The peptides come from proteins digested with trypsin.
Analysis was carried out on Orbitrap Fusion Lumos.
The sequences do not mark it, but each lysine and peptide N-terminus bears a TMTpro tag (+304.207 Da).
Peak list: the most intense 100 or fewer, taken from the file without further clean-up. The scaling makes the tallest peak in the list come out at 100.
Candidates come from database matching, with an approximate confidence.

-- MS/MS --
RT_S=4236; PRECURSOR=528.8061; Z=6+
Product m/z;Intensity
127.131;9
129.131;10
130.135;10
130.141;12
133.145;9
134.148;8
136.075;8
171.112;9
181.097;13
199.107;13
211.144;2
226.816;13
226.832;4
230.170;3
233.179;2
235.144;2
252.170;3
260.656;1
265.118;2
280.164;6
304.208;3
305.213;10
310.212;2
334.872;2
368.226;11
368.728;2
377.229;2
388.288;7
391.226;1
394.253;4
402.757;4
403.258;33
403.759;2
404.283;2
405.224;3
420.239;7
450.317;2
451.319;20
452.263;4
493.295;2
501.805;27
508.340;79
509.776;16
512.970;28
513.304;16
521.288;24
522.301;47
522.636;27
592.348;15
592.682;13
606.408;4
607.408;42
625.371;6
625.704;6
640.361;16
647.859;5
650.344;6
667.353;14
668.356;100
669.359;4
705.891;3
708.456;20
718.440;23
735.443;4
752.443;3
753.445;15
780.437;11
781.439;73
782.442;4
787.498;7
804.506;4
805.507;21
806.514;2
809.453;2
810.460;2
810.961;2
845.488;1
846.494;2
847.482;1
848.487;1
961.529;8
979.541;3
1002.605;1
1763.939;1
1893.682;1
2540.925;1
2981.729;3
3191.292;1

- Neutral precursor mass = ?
  3166.793 Da, the result of (m/z minus 1.00728) times 6.

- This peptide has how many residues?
  It contains 19 residues.

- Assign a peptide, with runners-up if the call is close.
  VLRDDDNKPLVYEPGLHFK
Probability: 99%

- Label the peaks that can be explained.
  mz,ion
522.301,b8+++
501.805,y6++
522.636,b8+++ isotope
451.319,y1
509.776,b6++
592.348,b10+++
592.682,b10+++ isotope
130.141,tag reporter
368.226,y3++
129.131,tag reporter
305.213,cleaved tag
130.135,tag reporter
133.145,tag reporter
127.131,tag reporter
136.075,Y immonium
134.148,tag reporter
625.704,b11+++ isotope
625.371,b11+++
647.859,y8++
452.263,b5++
735.443,y3
405.224,internal PGLH
368.728,y3++ isotope
404.283,b1
310.212,internal PLV
493.295,y6-NH3++
334.872,y6+++
1002.605,y6

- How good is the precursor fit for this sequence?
  The mass error is -1.0 ppm, as the calculated m/z is 528.8066.

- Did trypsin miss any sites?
  missed=1; after R3.

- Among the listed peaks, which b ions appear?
  b1, b5, b6, b8, b10 and b11.